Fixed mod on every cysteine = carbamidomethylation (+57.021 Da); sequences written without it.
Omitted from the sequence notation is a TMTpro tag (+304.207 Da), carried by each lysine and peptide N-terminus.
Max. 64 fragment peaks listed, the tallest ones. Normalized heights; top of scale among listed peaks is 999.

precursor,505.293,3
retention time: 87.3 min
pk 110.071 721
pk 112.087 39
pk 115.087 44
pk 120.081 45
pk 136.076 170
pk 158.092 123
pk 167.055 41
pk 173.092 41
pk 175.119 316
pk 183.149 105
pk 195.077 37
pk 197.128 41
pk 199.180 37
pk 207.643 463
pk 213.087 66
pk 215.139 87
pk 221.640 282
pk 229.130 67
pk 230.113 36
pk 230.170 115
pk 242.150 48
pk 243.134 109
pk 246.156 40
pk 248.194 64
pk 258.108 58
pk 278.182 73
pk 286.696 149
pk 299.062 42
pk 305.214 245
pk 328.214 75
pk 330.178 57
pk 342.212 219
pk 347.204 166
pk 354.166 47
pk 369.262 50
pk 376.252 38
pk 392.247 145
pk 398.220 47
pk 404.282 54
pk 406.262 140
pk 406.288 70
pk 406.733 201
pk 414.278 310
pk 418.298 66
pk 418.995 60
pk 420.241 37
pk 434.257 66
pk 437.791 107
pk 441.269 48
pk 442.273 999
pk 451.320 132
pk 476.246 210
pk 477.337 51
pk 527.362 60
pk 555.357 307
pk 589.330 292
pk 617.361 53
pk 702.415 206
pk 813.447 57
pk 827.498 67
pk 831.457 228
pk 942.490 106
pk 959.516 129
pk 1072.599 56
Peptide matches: {"HLQELLETAR": 0.99}
Modified residues: only the fixed ones
Share of listed intensity explained: 69%
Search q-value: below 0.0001
Taxon: Homo sapiens
Residues whose order the peaks leave open: none
Annotation: y1 at 175.119, y2 at 246.156, y3 at 347.204, y4 at 476.246, y5 at 589.330, y6 at 702.415, y7 at 831.457, y8 at 959.516, y9 at 1072.599, b1 at 442.273, b1++ at 221.640, b2 at 555.357, b2++ at 278.182, b3++ at 342.212, b4++ at 406.733, y1-NH3 at 158.092, y2-NH3 at 229.130, y3-NH3 at 330.178, y4-NH3++ at 230.113, y7-H2O at 813.447, y8-NH3 at 942.490, b4-NH3++ at 398.220, a1 at 414.278, a2 at 527.362, int. TA at 173.092, int. EL-CO at 215.139, int. LQ at 242.150, int. EL at 243.134, int. QE at 258.108, immonium H at 110.071, immonium R-NH3 at 112.087, whole tag at 305.214

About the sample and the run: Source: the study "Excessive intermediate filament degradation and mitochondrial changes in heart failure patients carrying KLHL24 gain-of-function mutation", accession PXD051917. Material from Homo sapiens was analysed. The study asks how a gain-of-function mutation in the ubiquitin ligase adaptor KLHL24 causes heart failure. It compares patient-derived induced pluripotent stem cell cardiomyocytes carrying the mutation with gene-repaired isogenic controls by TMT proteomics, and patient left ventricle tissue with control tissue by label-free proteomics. Proteins were digested with trypsin. Instrument: Orbitrap Exploris 480, HCD.